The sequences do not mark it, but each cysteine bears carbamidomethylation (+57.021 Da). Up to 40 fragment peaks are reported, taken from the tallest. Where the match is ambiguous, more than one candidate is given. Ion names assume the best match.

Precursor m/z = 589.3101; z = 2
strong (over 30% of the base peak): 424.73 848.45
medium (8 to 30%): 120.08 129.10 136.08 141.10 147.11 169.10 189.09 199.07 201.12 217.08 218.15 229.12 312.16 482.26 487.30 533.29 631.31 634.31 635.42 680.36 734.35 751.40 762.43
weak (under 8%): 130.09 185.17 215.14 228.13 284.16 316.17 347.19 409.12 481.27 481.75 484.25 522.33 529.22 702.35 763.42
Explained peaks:
120.08,F immonium
129.10,y1-H2O
130.09,y1-NH3
141.10,internal PA-CO
147.11,y1
169.10,internal PA
189.09,a2
199.07,b2-H2O
201.12,y2-NH3
215.14,internal TL
217.08,b2
218.15,y2
229.12,internal VE
312.16,b3-H2O
316.17,internal PAF
347.19,y3
424.73,y8^2+
481.27,y9^2+
533.29,y5
631.31,internal PAFSVE
680.36,y6
751.40,y7
848.45,y8
Peptide call: DTLPAFSVEAK
Estimated confidence: very high
Mods: none
Elemental formula: C53H84N12O18
Precursor error: +2.5 ppm
Explained intensity: 78%
Backbone bonds with an ion: 8 of 10
Organism: Homo sapiens

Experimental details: The sample was prepared from Homo sapiens. Recorded for this sample: material: colorectal tissue, microdissected cells (FFPE); clinical group: adenoma. The fragmentation method was HCD.